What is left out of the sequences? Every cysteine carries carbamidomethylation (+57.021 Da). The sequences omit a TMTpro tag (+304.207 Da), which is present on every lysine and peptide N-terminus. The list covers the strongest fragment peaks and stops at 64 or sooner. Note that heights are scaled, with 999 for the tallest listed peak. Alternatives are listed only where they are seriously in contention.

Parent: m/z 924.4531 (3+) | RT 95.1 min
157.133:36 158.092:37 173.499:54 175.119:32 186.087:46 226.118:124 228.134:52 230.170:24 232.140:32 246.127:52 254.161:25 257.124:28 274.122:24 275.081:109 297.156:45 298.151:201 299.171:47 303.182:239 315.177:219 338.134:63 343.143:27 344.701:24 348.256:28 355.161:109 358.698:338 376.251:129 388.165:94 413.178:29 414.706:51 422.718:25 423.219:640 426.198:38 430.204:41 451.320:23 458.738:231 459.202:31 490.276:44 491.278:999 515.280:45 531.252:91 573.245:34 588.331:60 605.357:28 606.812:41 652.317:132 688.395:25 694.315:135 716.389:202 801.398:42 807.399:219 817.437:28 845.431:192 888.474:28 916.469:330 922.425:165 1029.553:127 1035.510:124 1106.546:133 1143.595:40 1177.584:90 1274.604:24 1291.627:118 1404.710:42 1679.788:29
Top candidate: ADPQEAINCLNAAIDIYTDM[Oxidation]GR
Assignment confidence: 90%
Share of listed intensity explained: 58% | Bond coverage: 10 of 21 | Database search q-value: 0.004 | Source protein: Beta-soluble NSF attachment protein (Napb, P85969) | Protein positions: 95-116 | Measured neutral mass: 2770.337 Da
Explained peaks: 175.119 = y1, 232.140 = y2, 376.251 = b1, 491.278 = b2, 588.331 = b3, 716.389 = b4, 845.431 = b5, 916.469 = b6, 1029.553 = b7, 1143.595 = b8, 158.092 = y1-NH3, 315.177 = y3-CH4SO, 430.204 = y4-CH4SO, 531.252 = y5-CH4SO, 694.315 = y6-CH4SO, 807.399 = y7-CH4SO, 922.425 = y8-CH4SO, 1035.510 = y9-CH4SO, 1106.546 = y10-CH4SO, 1177.584 = y11-CH4SO, 1291.627 = y12-CH4SO, 1404.710 = y13-CH4SO, 348.256 = a1, 688.395 = a4, 817.437 = a5, 888.474 = a6, 257.124 = internal NAA, 299.171 = internal AIN, 355.161 = internal PQE, 388.165 = internal INC, 426.198 = internal PQEA, 459.202 = internal AINC

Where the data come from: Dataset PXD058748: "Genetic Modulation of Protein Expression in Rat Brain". organism=Rattus norvegicus. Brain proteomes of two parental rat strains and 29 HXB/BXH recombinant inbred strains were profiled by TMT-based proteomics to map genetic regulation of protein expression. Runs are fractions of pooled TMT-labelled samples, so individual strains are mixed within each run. The sample: material: whole brain. For digestion, trypsin was used. Measured on Orbitrap Fusion (HCD).